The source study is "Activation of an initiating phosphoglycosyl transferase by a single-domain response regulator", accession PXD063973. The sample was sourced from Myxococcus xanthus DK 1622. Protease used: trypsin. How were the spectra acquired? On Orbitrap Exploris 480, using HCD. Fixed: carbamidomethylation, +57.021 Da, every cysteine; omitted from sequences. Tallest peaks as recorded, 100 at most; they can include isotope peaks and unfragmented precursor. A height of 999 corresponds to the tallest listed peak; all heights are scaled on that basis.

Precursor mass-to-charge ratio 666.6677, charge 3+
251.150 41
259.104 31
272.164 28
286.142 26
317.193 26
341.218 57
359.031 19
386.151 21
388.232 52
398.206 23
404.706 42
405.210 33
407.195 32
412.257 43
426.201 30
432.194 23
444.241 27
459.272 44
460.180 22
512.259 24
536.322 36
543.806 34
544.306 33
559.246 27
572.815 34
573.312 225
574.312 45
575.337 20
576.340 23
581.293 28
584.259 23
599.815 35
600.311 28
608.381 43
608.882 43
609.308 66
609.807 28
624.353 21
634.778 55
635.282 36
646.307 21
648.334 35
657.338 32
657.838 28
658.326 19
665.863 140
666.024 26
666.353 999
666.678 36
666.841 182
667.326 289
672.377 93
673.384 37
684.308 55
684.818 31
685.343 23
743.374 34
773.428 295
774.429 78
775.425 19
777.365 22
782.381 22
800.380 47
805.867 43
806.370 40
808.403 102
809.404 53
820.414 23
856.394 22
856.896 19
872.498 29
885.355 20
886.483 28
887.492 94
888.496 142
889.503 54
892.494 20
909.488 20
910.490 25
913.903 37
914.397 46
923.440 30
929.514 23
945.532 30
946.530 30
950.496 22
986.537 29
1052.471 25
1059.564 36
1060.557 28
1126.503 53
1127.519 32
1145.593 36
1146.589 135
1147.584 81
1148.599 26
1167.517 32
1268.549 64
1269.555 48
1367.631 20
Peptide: IQVATGDDPN(deam)GGVTVNAAAAR
Certainty: highly likely, 95%
PTMs: deamidation on N10; Chemical formula: C82H136N26O32; Error: -0.1 ppm; Matched intensity: 23%; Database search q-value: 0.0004; Species: Myxococcus xanthus; Order not shown by the fragments: I1-V3, T5-D7, P9-N10, A19-R21
Ions assigned: 317.193 [y3] | 388.232 [y4] | 459.272 [y5] | 573.312 [y6] | 672.377 [y7] | 773.428 [y8] | 872.498 [y9] | 929.514 [y10] | 986.537 [y11] | 599.815 [y13++] | 341.218 [b3] | 412.257 [b4] | 685.343 [b7] | 800.380 [b8] | 1126.503 [b12] | 272.164 [int. VAT] | 426.201 [int. PN(deam)GGV] | 574.312 [y6 isotope] | 673.384 [y7 isotope] | 774.429 [y8 isotope]